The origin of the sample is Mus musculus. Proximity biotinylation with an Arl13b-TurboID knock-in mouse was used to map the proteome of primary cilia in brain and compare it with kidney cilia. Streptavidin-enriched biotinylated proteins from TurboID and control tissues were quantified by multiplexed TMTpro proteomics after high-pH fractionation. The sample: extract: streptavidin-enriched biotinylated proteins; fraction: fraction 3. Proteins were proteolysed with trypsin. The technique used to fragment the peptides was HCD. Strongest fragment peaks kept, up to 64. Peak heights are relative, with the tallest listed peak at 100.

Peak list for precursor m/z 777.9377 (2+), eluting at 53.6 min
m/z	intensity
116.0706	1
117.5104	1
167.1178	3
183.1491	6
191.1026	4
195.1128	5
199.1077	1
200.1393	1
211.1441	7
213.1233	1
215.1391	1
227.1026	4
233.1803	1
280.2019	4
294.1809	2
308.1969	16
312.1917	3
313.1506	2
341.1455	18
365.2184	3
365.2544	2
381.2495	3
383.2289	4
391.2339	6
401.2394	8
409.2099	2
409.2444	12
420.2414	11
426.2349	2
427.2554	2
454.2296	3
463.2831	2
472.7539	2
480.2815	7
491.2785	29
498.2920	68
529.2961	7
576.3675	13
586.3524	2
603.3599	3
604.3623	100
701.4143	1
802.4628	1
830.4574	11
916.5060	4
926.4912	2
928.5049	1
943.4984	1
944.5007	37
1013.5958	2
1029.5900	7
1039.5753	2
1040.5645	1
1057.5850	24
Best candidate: [TMTpro]-DAIPENLPPLTA
ID confidence: confident, 99%
Alternatives: -
PTMs: a TMTpro tag on the N-terminus
Chemical formula: C64[13C]7H116N14[15N]2O22
Source protein: Albumin (ALB, P02769)
Observed mass: 1553.861 Da
Residues whose order the peaks leave open: P9-L10, T11-A12
Peak annotations:
116.0706	1	unknown
117.5104	1	unknown
167.1178	3	internal PP-CO
183.1491	6	internal IP-CO
191.1026	4	y2+
195.1128	5	internal PP
199.1077	1	internal PE-CO
200.1393	1	unknown
211.1441	7	internal IP
213.1233	1	unknown
215.1391	1	internal LT
227.1026	4	internal PE
233.1803	1	unknown
280.2019	4	unknown
294.1809	2	internal PLT-H2O
308.1969	16	internal LPP
312.1917	3	internal PLT
313.1506	2	unknown
341.1455	18	internal PEN
365.2184	3	unknown
365.2544	2	unknown
381.2495	3	unknown
383.2289	4	y4-H2O+
391.2339	6	unknown
401.2394	8	y4+
409.2099	2	unknown
409.2444	12	internal PPLT
420.2414	11	b1+
426.2349	2	unknown
427.2554	2	unknown
454.2296	3	internal IPEN
463.2831	2	a2+
472.7539	2	unknown
480.2815	7	y5-H2O+
491.2785	29	b2+
498.2920	68	y5+
529.2961	7	unknown
576.3675	13	a3+
586.3524	2	b3-H2O+
603.3599	3	unknown
604.3623	100	b3+
701.4143	1	b4+
802.4628	1	a5+
830.4574	11	b5+
916.5060	4	a6+
926.4912	2	b6-H2O+
928.5049	1	unknown
943.4984	1	unknown
944.5007	37	b6+
1013.5958	2	unknown
1029.5900	7	a7+
1039.5753	2	b7-H2O+
1040.5645	1	b7-NH3+
1057.5850	24	b7+